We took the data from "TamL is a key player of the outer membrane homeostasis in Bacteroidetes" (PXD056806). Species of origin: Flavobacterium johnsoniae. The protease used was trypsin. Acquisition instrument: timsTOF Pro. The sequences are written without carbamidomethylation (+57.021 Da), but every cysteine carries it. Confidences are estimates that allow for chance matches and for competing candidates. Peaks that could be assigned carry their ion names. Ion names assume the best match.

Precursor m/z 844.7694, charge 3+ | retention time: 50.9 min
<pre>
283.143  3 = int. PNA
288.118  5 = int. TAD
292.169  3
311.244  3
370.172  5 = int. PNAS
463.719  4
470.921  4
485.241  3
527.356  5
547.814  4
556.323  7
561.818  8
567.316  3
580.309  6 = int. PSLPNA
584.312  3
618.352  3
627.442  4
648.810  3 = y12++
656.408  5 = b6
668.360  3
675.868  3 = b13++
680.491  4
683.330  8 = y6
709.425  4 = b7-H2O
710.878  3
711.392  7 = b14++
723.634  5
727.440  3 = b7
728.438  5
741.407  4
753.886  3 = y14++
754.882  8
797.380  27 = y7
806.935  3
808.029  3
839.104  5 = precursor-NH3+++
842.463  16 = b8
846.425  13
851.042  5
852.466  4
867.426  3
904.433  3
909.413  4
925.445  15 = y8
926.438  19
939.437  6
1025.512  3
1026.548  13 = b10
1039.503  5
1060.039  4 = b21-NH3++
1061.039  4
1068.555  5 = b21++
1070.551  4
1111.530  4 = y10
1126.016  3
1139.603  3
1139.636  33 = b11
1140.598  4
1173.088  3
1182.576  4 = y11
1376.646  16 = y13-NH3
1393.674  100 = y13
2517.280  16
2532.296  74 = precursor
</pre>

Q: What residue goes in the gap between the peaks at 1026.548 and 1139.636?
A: The distance between the peaks is 113.088, which fits the residue mass of leucine or isoleucine (L/I), 113.084.

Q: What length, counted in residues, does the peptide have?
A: The peptide has 24 residues.

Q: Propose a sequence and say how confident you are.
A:
1) VKDIVTADPSLPNASVQNGTQYSK (0.99)

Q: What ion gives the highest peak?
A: What appears at m/z 1393.674 is y13, namely the last 13 residues (PNASVQNGTQYSK), charge 1+.

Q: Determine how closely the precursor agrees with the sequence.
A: Computed m/z 844.7695, giving -0.1 ppm error.

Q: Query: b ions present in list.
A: b6, b7, b8, b10, b11, b13, b14 and b21.

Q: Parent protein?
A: Iron complex outermembrane recepter protein (SAMN05444388_11291, A0A1M5TY00), residues 637 to 660.